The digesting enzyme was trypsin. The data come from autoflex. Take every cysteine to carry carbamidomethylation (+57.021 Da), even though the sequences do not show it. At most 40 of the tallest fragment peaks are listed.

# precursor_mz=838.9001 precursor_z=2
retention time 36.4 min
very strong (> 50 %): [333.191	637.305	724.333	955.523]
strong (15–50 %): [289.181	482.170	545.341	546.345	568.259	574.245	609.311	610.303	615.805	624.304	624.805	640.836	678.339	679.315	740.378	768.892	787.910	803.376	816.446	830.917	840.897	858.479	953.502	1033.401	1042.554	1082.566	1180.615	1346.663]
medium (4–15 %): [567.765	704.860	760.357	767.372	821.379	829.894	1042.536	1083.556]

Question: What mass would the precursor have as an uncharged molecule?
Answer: 1675.786 Da = 2 × (m/z − 1.00728).

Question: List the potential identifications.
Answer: ASYCIEHGDLELAAK
Conf.: 0.99
Other possibilities: none

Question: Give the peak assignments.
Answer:
  816.45 y8
  953.50 y9 +H
  678.34 y12++ +CIE
  803.38 y14++ +SY
  482.17 b4
  1033.40 b9
  829.89 p-H2O++

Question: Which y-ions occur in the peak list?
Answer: y8, y9, y12 and y14.